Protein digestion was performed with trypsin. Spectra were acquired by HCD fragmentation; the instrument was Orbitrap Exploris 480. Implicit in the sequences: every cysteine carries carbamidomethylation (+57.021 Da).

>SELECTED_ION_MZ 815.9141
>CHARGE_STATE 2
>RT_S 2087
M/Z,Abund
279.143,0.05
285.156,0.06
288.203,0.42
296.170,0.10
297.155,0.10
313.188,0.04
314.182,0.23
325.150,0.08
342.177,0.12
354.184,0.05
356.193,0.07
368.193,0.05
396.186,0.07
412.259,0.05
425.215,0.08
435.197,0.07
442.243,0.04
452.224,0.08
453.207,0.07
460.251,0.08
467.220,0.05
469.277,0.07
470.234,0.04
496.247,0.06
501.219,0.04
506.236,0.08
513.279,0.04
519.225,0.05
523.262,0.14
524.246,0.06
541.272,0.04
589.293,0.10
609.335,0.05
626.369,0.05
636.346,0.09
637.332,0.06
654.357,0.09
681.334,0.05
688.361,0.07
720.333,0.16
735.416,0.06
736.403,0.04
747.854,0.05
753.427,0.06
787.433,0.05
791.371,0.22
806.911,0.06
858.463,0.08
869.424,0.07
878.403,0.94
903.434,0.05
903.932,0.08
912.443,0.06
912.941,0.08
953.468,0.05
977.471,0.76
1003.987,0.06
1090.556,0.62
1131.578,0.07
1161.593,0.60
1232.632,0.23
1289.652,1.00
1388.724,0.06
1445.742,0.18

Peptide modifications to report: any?
Nope.

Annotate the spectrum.
288.203  y2
460.251  y4
589.293  y5
720.333  y6
791.371  y7
878.403  y8
977.471  y9
1090.556  y10
1161.593  y11
1232.632  y12
1289.652  y13
1388.724  y14
1445.742  y15
342.177  b4
470.234  b6
541.272  b7
654.357  b8
753.427  b9
442.243  y4-H2O
325.150  b4-NH3
452.224  b6-H2O
453.207  b6-NH3
523.262  b7-H2O
524.246  b7-NH3
636.346  b8-H2O
637.332  b8-NH3
735.416  b9-H2O
736.403  b9-NH3
314.182  a4
513.279  a7
806.911  precursor-H2O++
285.156  int(QGV)
313.188  int(GAAL)

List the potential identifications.
GQGVGAALVSAMEGDLR
P(correct): 0.99

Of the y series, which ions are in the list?
y2, y4, y5, y6, y7, y8, y9, y10, y11, y12, y13, y14 and y15.

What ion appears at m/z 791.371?
The identity of the m/z 791.371 peak is y7: the last 7 residues (AMEGDLR), charge 1+.

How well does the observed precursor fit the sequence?
Theoretical m/z = 815.9145, thus error = -0.5 ppm.